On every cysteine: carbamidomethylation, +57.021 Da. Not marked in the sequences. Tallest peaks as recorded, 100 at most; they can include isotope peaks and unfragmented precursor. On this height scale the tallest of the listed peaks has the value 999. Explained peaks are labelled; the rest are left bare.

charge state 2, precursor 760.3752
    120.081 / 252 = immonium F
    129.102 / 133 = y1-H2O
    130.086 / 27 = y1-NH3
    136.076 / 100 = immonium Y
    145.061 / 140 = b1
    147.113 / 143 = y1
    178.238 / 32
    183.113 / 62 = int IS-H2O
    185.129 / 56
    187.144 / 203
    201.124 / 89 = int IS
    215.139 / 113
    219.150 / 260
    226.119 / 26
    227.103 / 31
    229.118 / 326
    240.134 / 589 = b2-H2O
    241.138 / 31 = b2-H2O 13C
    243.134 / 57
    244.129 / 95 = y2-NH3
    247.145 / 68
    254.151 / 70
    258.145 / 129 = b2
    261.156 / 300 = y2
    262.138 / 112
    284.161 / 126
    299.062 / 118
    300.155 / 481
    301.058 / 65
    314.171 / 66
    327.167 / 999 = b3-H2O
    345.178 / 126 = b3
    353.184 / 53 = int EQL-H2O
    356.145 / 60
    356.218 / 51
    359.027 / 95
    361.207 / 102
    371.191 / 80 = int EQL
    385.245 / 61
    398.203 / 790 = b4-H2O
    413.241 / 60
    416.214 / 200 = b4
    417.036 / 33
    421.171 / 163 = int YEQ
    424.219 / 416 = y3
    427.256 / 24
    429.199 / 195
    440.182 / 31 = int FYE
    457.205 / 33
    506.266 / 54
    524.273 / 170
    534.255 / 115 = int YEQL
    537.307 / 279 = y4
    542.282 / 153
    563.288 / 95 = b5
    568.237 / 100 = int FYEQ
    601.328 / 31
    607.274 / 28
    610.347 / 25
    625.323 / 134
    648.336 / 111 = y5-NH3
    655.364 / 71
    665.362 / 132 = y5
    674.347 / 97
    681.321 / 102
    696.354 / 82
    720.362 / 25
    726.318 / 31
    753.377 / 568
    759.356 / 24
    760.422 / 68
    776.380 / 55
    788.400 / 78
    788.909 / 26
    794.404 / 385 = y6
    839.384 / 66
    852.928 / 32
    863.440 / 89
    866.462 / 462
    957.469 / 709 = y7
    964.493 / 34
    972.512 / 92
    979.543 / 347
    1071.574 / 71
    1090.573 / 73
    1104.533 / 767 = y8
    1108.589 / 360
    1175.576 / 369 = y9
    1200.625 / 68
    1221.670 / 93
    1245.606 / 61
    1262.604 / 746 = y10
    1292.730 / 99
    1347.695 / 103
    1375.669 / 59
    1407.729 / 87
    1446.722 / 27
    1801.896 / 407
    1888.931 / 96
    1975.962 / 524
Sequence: (carb)-TISAFYEQLYNK - fairly high
Chemical formula: C70H102N16O22; Precursor error: +0.3 ppm; Matched intensity: 52%; Bond coverage: 11 of 11

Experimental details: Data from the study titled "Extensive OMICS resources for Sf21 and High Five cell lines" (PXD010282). The study's record names Spodoptera frugiperda and Trichoplusia ni. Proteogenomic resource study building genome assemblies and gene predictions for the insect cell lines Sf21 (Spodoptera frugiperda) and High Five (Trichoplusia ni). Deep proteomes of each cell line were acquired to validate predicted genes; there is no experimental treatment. Experimental condition: strain: High Five; material: cells; extract: tryptic peptides, high pH reversed-phase prefractionated; method: MaxQuant Andromeda peak list, HCD FTMS. The enzyme used for digestion was trypsin. Note that fragments of known charge are reported as if singly charged.